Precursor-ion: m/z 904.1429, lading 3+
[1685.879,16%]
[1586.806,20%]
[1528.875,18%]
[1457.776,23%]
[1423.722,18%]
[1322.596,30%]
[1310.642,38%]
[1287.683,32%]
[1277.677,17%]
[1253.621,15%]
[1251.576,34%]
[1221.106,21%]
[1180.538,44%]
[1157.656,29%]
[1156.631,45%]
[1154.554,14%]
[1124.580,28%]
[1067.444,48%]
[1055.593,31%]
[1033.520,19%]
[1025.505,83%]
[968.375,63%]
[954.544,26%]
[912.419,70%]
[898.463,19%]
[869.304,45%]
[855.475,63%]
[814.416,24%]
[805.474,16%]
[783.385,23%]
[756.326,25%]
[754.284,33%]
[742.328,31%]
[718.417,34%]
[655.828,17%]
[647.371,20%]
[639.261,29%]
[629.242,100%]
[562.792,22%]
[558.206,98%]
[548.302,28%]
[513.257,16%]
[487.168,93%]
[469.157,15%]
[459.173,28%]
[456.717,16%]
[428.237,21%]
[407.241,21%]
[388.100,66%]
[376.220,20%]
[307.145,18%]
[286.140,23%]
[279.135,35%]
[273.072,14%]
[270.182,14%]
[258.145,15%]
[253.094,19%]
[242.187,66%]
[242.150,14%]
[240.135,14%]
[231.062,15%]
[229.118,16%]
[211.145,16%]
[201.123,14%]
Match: (cam)-VIHDNFEIVEGLMTTVHAVTATQK
Confidence in the match: 0.30
Also possible: VIH(cam)DNFEIVEGLMTTVHAVTATQK, 0.25
Positional isomers that this scan does not fully resolve.
Neutral mass: 2709.407 Da
Annotated peaks, assuming the first:
- 201.123: int TV
- 229.118: int VE
- 242.187: a2
- 253.094: int HD
- 258.145: y2-NH3
- 270.182: b2
- 286.140: int VEG
- 376.220: y3
- 407.241: b3
- 428.237: y8++
- 456.717: b7++
- 513.257: b8++
- 548.302: y5
- 562.792: b9++
- 647.371: y6
- 655.828: b11++
- 718.417: y7
- 783.385: b6
- 814.416: y22+++
- 855.475: y8
- 898.463: parent-NH3+++
- 912.419: b7
- 954.544: y9
- 1025.505: b8
- 1055.593: y10
- 1124.580: b9
- 1156.631: y11
- 1221.106: y22++
- 1253.621: b10
- 1277.677: y23++
- 1287.683: y12
- 1310.642: b11
- 1423.722: b12
- 1457.776: y14
- 1586.806: y15
- 1685.879: y16

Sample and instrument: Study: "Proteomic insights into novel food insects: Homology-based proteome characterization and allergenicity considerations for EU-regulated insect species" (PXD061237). Digestion protease: trypsin. What were the spectra measured on? Q Exactive HF.